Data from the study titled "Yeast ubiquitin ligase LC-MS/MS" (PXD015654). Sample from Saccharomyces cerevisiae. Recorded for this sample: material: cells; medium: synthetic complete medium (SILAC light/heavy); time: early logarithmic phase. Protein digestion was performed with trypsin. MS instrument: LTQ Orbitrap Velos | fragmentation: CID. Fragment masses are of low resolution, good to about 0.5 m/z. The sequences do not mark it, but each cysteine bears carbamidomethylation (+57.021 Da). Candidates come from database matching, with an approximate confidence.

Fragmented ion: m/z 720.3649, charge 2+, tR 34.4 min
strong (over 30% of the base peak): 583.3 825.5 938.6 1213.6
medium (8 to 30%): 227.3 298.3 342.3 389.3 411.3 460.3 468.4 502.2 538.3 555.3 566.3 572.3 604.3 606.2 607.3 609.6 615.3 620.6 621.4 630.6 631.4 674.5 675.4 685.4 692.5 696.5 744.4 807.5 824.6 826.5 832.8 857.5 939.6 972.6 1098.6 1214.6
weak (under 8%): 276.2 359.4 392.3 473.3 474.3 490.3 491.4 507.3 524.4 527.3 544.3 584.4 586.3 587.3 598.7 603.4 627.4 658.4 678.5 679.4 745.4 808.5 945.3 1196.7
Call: IIDCIELDNNSK[Label:13C(6)] [0.90]
Elemental formula: C53[13C]6H100N16O23S; Monoisotopic mass: 1438.7069 Da; Bonds covered: 7 of 11; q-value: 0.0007; Residues whose order the peaks leave open: N9-K12
Fragment annotation:
227.3: b2+
342.3: b3+
468.4: y4+
502.2: b4+
566.3: y5-NH3+
583.3: y5+
584.4: y5+ iso1
587.3: a5+
607.3: y10++
615.3: b5+
678.5: y6-H2O+
679.4: y6-NH3+
696.5: y6+
744.4: b6+
745.4: b6+ iso1
807.5: y7-H2O+
825.5: y7+
826.5: y7+ iso1
857.5: b7+
938.6: y8+
939.6: y8+ iso1
972.6: b8+
1098.6: y9+
1196.7: y10-NH3+
1213.6: y10+
1214.6: y10+ iso1